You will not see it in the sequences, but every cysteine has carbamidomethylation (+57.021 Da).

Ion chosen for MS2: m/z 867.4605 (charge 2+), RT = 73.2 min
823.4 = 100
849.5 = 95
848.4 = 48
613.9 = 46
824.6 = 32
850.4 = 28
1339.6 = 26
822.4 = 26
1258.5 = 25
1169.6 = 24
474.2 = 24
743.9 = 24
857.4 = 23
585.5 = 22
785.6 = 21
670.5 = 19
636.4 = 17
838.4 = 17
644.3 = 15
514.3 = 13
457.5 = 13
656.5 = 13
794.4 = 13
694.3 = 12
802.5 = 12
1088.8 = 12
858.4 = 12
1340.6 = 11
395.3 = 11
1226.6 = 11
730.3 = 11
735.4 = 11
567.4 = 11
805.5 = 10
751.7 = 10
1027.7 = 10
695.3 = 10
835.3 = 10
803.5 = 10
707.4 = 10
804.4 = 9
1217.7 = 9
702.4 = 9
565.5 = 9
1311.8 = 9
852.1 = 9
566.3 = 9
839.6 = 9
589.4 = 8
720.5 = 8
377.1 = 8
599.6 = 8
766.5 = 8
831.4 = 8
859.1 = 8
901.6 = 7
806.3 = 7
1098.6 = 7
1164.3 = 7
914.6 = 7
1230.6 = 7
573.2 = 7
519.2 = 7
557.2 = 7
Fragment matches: y3 +FTK 395.3, y5 +GI 565.5, y6 +A 636.4, y7 +A 707.4, y11++ 589.4, b5 557.2, b6 +H 694.3, b7 +Y 857.4, b8 +G 914.6, b10 +LA 1098.6, b11 +A 1169.6, b12 +G 1226.6, b12++ 613.9, b13 +I 1339.6, b13++ 670.5, b13 iso1 1340.6
Sequences that fit:
* RANNTHYGLAAGIFTK	0.99
Formula: C77H120N24O22 | Theoretical neutral mass: 1732.9009 Da | Mass error: +3.2 ppm | Backbone bonds with an ion: 9 of 15 | Protein match: aldehyde dehydrogenase (NAD(+)) (ALDH1A1, A0A8C0RUB5) | Protein positions: 420-435 | Measured neutral mass: 1732.906 Da | Order not shown by the fragments: R1-T5, F14-K16

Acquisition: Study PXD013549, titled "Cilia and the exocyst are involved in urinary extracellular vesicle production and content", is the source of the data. Organism: Canis lupus familiaris. Experimental condition: strain: MDCK; material: extracellular vesicles from conditioned medium; medium: MEM with 5% exosome-depleted FBS; extract: ultracentrifugation pellet, tryptic digest. Digestion enzyme: trypsin. Data were collected on LTQ Orbitrap Elite. MS2 resolution: low (0.5 m/z tolerance).